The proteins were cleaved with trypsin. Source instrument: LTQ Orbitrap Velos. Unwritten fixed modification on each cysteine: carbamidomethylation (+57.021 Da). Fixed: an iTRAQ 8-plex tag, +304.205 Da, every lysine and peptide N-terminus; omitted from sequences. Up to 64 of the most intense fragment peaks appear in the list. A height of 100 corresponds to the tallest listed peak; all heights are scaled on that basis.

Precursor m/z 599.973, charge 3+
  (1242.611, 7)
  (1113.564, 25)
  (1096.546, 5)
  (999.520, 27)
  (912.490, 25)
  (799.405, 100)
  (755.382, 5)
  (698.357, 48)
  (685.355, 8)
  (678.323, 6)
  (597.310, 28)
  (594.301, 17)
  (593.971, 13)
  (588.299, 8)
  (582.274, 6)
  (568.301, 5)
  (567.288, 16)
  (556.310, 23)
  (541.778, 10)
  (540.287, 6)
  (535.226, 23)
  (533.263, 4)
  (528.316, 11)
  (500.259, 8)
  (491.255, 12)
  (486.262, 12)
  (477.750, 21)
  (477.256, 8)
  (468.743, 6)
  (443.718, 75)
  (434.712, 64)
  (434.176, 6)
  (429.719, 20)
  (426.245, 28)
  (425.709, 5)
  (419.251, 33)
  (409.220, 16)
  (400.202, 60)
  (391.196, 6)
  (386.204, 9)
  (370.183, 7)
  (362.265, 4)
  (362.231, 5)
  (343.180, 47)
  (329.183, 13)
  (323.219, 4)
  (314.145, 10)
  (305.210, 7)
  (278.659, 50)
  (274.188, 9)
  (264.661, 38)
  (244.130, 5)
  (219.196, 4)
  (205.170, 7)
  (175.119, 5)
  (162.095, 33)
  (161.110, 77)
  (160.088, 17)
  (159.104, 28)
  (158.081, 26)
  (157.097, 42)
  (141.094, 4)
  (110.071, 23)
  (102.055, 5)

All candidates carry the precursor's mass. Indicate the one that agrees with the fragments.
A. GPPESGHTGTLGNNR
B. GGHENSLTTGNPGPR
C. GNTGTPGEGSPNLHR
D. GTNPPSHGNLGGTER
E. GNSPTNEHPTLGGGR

The answer is GGHENSLTTGNPGPR, option B.

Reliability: 99%
Fragment matches: [(102.06, "immonium E"), (110.07, "immonium H"), (175.12, "y1"), (278.66, "b3++"), (305.21, "intact tag"), (343.18, "b4++"), (362.23, "b1"), (391.20, "b5-H2O++"), (400.20, "b5++"), (409.22, "y4-NH3"), (419.25, "b2"), (426.25, "y4"), (434.71, "b6-H2O++"), (443.72, "b6++"), (491.26, "b7-H2O++"), (500.26, "b7++"), (528.32, "a3"), (540.29, "y5"), (541.78, "b8-H2O++"), (556.31, "b3"), (593.97, "precursor-H2O+++"), (594.30, "precursor-NH3+++"), (597.31, "y6"), (678.32, "b11-NH3++"), (685.36, "b4"), (698.36, "y7"), (799.41, "b5"), (912.49, "y9"), (999.52, "b7"), (1096.55, "y11-NH3"), (1113.56, "y11"), (1242.61, "y12")]